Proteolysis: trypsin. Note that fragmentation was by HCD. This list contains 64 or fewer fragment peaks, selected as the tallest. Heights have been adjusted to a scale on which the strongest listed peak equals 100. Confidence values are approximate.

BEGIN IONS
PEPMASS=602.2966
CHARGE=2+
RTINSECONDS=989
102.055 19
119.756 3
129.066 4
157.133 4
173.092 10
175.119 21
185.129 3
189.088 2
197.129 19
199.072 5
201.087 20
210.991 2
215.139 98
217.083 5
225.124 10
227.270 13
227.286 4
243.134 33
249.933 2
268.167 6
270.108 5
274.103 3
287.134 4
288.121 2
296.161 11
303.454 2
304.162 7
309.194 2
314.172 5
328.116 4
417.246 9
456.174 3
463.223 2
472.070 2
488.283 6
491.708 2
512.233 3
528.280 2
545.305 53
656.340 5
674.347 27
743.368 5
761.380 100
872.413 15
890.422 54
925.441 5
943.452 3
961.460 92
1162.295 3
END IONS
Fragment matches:
175.119 y1 +R
304.162 y2 +E
417.246 y3 +I
488.283 y4 +A
545.305 y5 +G
674.347 y6 +E
761.380 y7 +S
890.422 y8 +E
961.460 y9 +A
243.134 b2 +EL
314.172 b3 +A
287.134 y2-NH3
528.280 y5-NH3
656.340 y6-H2O
743.368 y7-H2O
872.413 y8-H2O
943.452 y9-H2O
225.124 b2-H2O
296.161 b3-H2O
512.233 b5-H2O
102.055 a1
215.139 a2
129.066 internal GA
157.133 internal LA-CO
173.092 internal AE-CO
185.129 internal LA
189.088 internal ES-CO
199.072 internal ES-H2O
201.087 internal AE
217.083 internal ES
270.108 internal AES-H2O
274.103 internal SEG
288.121 internal AES
Top candidate: ELAESEGAIER
Assignment confidence: toss-up
Alternatives: ELAESEGALER (toss-up)
The I/L forms fit the peaks equally well.